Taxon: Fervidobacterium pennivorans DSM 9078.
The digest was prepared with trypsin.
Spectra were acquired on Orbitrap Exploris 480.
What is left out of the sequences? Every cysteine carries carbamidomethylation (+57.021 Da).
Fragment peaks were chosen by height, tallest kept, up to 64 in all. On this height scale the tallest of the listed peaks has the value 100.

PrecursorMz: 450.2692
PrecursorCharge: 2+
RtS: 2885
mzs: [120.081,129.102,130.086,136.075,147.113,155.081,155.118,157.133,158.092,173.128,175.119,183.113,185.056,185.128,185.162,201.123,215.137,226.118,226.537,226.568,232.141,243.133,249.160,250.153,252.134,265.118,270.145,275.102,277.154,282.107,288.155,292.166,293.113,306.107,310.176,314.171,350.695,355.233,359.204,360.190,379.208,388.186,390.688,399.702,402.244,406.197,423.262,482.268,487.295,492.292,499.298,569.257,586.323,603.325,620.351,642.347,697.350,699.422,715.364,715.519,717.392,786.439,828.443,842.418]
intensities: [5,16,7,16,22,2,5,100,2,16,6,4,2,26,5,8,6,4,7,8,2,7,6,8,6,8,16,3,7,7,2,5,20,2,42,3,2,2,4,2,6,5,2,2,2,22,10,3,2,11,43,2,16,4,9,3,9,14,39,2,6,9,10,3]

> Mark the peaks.
175.119 y1+ | 232.141 y2+ | 402.244 y4+ | 499.298 y5+ | 250.153 y5++ | 786.439 y8+ | 201.123 b2+ | 288.155 b3+ | 158.092 y1-NH3+ | 482.268 y5-NH3+ | 183.113 b2-H2O+ | 270.145 b3-H2O+ | 173.128 a2+

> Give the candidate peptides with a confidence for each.
LSSIPGIGR
Posterior probability: 99%
Not ruled out: none
Looks chimeric with: ALEYLYK, 2+, precursor 450.25. Ions: 147.113 y1+ | 185.128 b2+ | 310.176 y2+ | 314.171 b3+ | 423.262 y3+ | 586.323 y4+ | 715.364 y5+ | 828.443 y6+